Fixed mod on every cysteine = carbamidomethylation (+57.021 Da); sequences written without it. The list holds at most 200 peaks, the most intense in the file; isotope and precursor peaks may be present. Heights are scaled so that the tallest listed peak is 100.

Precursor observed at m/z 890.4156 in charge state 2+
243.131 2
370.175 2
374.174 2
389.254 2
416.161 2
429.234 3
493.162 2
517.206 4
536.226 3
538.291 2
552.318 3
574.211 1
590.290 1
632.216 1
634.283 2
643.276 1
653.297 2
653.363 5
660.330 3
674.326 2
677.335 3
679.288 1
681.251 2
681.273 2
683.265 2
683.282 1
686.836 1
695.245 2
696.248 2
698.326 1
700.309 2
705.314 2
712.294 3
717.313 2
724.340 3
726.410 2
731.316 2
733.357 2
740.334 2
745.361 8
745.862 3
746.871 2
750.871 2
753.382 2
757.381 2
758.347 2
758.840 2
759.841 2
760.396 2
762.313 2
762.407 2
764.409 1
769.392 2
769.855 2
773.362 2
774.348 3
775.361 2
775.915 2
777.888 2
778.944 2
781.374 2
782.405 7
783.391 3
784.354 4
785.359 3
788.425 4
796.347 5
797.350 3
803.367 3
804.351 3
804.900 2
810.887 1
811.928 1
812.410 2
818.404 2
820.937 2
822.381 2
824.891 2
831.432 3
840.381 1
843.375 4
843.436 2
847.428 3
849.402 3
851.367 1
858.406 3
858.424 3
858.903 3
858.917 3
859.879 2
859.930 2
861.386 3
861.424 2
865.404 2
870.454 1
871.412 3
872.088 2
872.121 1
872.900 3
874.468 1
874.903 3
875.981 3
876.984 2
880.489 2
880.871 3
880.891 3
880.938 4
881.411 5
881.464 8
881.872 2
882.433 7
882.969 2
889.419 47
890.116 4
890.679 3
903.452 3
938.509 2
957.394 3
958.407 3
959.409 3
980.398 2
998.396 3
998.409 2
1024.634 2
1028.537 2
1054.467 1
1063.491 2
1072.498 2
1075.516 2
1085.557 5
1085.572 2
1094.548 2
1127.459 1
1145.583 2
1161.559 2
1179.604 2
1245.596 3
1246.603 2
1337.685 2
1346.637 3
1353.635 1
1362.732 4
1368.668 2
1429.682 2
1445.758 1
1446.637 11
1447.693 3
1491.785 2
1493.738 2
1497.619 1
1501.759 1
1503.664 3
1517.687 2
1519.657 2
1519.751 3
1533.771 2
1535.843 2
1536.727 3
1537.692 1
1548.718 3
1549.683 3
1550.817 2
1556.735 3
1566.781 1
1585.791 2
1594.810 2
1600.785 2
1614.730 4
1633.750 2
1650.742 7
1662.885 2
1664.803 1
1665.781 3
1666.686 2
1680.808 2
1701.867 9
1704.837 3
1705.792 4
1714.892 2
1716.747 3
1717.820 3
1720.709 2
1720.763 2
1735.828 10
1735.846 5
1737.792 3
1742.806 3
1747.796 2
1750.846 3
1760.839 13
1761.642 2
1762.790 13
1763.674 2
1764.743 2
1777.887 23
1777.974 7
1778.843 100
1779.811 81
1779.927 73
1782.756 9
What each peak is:
389.254,y3
552.318,y4
653.363,y5
782.405,y6
881.464,y7
1028.537,y8
1085.557,y9
1245.596,y10
1346.637,y11
1447.693,y12
724.340,y12++
695.245,b7
998.396,b10
1127.459,b11
1429.682,y12-H2O
1633.750,y14-H2O
416.161,b5-H2O
517.206,b6-H2O
980.398,b10-H2O
858.406,p-CH4SO++
881.411,p-H2O++
696.248,b7 M+1
858.903,p-CH4SO++ M+1
1246.603,y10 M+1
What it could be:
1. GAGM[Oxidation]TTCGFVETYTIR, probability 0.90
Precursor error: +11.2 ppm; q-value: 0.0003; Neutral mass: 1778.817 Da; Order taken from the database: G1-M4, T14-R16

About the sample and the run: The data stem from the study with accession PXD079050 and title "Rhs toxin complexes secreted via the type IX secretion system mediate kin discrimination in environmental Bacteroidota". Taxon: Chryseobacterium nematophagum. The study asks how Rhs toxin complexes (RtnA, RtnB, RtnC) of Chryseobacterium nematophagum are secreted and whether secretion depends on the type IX secretion system. Culture supernatant proteins (secretomes) from wild type and a T9SS mutant were compared by label-free proteomics, three replicates each. Sample conditions: material: culture supernatant (secreted proteins); time: overnight culture; extract: TCA precipitation. Digestion of the proteins employed trypsin. Note that the instrument was timsTOF HT.